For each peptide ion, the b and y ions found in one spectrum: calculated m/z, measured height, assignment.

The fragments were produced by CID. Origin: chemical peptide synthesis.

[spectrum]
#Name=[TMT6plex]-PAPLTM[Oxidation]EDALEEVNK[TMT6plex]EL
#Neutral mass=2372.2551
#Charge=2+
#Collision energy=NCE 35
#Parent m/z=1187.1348
Mass, Rel. Int., Ion
398.260, 30, b2
495.313, 2, b3
608.397, 15, b4
618.402, 12, y3
694.877, 2, y10 2+
709.445, 14, b5
732.445, 29, y4
759.398, 1, y11 2+
831.514, 26, y5
832.916, 8, y12 2+
856.480, 4, b6
883.440, 2, y13 2+
939.982, 2, y14 2+
960.556, 27, y6
985.523, 11, b7
988.508, 6, y15 2+
1057.066, 24, b15 2+
1089.599, 100, y7
1100.550, 53, b8
1121.588, 60, b16 2+
1171.587, 5, b9
1202.683, 11, y8
1273.720, 97, y9
1284.671, 8, b10
1388.747, 19, y10
1413.713, 11, b11
1517.790, 12, y11
1542.756, 9, b12
1641.824, 10, b13
1664.825, 6, y12
1755.867, 3, b14
1765.873, 6, y13
1878.957, 1, y14
1976.010, 22, y15

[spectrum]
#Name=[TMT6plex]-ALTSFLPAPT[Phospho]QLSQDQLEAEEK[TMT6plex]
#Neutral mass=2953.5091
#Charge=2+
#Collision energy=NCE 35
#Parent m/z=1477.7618
Mass, Rel. Int., Ion
414.291, 1, b2
505.318, 7, y2
515.339, 8, b3
602.371, 11, b4
634.361, 4, y3
705.398, 11, y4
749.440, 39, b5
759.896, 2, y11 2+
823.925, 2, y12 2+
834.441, 15, y5
862.524, 100, b6
914.432, 5, y13 2+
947.525, 7, y6
959.576, 7, b7
998.477, 9, y15 2+
1030.613, 41, b8
1047.004, 7, y16 2+
1075.583, 24, y7
1103.546, 2, y17 2+
1127.666, 5, b9
1177.080, 18, y18 2+
1190.610, 13, y8
1220.596, 8, y19 2+
1271.120, 18, y20 2+
1308.680, 3, b10
1318.669, 11, y9
1327.662, 8, y21 2+
1405.701, 25, y10
1436.739, 15, b11
1518.785, 12, y11
1549.823, 5, b12
1636.855, 8, b13
1646.844, 15, y12
1764.913, 2, b14
1827.857, 21, y13
1879.940, 9, b15
1924.910, 10, y14
1995.947, 27, y15

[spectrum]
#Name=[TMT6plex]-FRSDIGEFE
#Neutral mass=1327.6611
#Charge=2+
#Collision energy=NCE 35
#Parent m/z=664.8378
Mass, Rel. Int., Ion
295.129, 13, y2
368.203, 57, b4 2+
377.239, 2, b1
424.171, 1, y3
424.745, 6, b5 2+
453.256, 8, b6 2+
476.722, 1, y8 2+
481.193, 3, y4
517.777, 100, b7 2+
533.340, 5, b2
591.311, 59, b8 2+
594.277, 12, y5
620.372, 5, b3
735.399, 27, b4
848.483, 4, b5
905.504, 6, b6
952.437, 3, y8
1034.547, 19, b7
1181.615, 2, b8

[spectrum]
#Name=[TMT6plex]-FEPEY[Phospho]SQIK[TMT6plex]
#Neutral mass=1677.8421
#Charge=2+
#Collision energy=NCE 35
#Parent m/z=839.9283
Mass, Rel. Int., Ion
376.276, 28, y1
377.239, 28, b1
489.360, 10, y2
506.281, 92, b2
587.291, 3, y7 2+
603.334, 1, b3
617.418, 4, y3
704.450, 11, y4
732.377, 13, b4
947.480, 12, y5
975.406, 5, b5
1062.438, 2, b6
1076.523, 9, y6
1173.575, 100, y7
1190.497, 9, b7
1302.618, 3, y8
1303.581, 20, b8

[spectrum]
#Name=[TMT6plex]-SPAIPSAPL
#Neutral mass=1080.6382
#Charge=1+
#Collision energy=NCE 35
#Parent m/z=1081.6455
Mass, Rel. Int., Ion
317.202, 3, b1
484.277, 8, y5
485.292, 26, b3
597.361, 3, y6
598.376, 100, b4
695.429, 2, b5
765.451, 11, y8
782.461, 11, b6
853.498, 77, b7
950.551, 3, b8

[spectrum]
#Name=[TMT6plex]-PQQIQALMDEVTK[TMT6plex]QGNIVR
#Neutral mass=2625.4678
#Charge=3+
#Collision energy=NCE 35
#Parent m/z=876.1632
Mass, Rel. Int., Ion
274.187, 1, y2
343.701, 9, y6 2+
387.271, 5, y3
455.282, 8, b2
501.314, 8, y4
522.330, 6, y7 2+
558.336, 12, y5
572.854, 8, y8 2+
583.340, 16, b3
622.388, 27, y9 2+
686.394, 9, y6
686.909, 100, y10 2+
696.424, 24, b4
744.423, 8, y11 2+
809.943, 28, y12 2+
824.483, 42, b5
866.485, 3, y13 2+
895.520, 21, b6
902.003, 9, y14 2+
966.033, 13, y15 2+
971.048, 16, b13 2+
1008.604, 17, b7
1022.575, 37, y16 2+
1035.077, 12, b14 2+
1043.652, 7, y7
1063.588, 6, b15 2+
1086.604, 15, y17 2+
1120.609, 22, b16 2+
1139.644, 9, b8
1144.700, 13, y8
1150.633, 8, y18 2+
1177.151, 10, b17 2+
1226.685, 26, b18 2+
1243.768, 8, y9
1254.671, 33, b9
1372.811, 3, y10
1383.714, 7, b10
1482.782, 2, b11
1487.838, 3, y11
1583.830, 2, b12
1618.878, 2, y12
1731.963, 2, y13
1803.000, 2, y14

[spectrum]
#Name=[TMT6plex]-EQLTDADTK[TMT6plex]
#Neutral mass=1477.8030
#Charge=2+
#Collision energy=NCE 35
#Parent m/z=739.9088
Mass, Rel. Int., Ion
359.213, 12, b1
376.276, 17, y1
477.323, 100, y2
487.271, 14, b2
560.806, 3, y8 2+
592.350, 5, y3
600.355, 14, b3
663.387, 60, y4
701.403, 8, b4
778.414, 8, y5
816.430, 65, b5
879.462, 19, y6
887.467, 8, b6
992.546, 11, y7
1002.494, 95, b7
1103.542, 16, b8
1120.605, 9, y8

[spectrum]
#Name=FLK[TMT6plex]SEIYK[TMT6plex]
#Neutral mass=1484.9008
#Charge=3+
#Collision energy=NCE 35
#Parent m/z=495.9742
Mass, Rel. Int., Ion
261.160, 5, b2
270.173, 2, y2 2+
309.712, 6, b3 2+
326.715, 14, y3 2+
353.228, 3, b4 2+
376.276, 33, y1
391.237, 2, y4 2+
417.750, 49, b5 2+
434.753, 5, y5 2+
474.292, 96, b6 2+
539.339, 100, y2
555.823, 14, b7 2+
613.381, 15, y6 2+
618.418, 20, b3
652.423, 57, y3
669.924, 1, y7 2+
705.450, 3, b4
781.466, 4, y4
834.492, 13, b5